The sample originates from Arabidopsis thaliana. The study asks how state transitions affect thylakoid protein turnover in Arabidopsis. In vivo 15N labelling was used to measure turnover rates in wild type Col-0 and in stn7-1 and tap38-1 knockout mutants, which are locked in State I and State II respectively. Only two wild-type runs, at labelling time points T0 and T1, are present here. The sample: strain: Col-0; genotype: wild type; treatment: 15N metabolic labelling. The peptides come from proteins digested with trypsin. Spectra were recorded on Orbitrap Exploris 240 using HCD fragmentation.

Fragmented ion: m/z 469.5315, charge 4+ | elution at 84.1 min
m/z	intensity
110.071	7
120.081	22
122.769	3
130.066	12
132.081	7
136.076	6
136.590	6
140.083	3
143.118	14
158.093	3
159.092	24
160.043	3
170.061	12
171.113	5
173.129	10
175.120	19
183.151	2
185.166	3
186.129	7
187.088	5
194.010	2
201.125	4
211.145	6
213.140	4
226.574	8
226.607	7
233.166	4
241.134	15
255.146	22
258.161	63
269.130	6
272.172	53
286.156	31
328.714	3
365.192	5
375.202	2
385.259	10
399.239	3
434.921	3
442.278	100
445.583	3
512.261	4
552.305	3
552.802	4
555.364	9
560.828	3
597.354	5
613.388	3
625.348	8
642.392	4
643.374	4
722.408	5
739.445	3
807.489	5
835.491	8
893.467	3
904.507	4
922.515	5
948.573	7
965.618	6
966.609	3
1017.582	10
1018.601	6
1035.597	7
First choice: WVLFNLHPLLSIGLPR (confidence 0.99)
Modified residues: none
Monoisotopic mass: 1874.0931 Da
Mass error: +2.0 ppm
Bonds covered: 9 of 15
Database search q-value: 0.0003
Observed mass: 1874.097 Da
Peak identities:
110.071	7	immonium H
120.081	22	immonium F
122.769	3	unassigned
130.066	12	unassigned
132.081	7	unassigned
136.076	6	unassigned
136.590	6	y2++
140.083	3	unassigned
143.118	14	internal IG-CO
158.093	3	y1-NH3+
159.092	24	immonium W
160.043	3	unassigned
170.061	12	unassigned
171.113	5	internal IG
173.129	10	internal LS-CO
175.120	19	y1+
183.151	2	internal PL-CO
185.166	3	unassigned
186.129	7	unassigned
187.088	5	unassigned
194.010	2	unassigned
201.125	4	internal LS
211.145	6	internal PL
213.140	4	unassigned
226.574	8	unassigned
226.607	7	unassigned
233.166	4	unassigned
241.134	15	unassigned
255.146	22	y2-NH3+
258.161	63	a2+
269.130	6	unassigned
272.172	53	y2+
286.156	31	b2+
328.714	3	unassigned
365.192	5	internal NLH
375.202	2	internal LFN
385.259	10	y3+
399.239	3	b3+
434.921	3	unassigned
442.278	100	y4+
445.583	3	unassigned
512.261	4	internal FNLH
552.305	3	b9-NH3++
552.802	4	unassigned
555.364	9	y5+
560.828	3	unassigned
597.354	5	unassigned
613.388	3	unassigned
625.348	8	unassigned
642.392	4	y6+
643.374	4	unassigned
722.408	5	unassigned
739.445	3	unassigned
807.489	5	unassigned
835.491	8	unassigned
893.467	3	b7-NH3+
904.507	4	unassigned
922.515	5	unassigned
948.573	7	unassigned
965.618	6	y9+
966.609	3	unassigned
1017.582	10	unassigned
1018.601	6	unassigned
1035.597	7	unassigned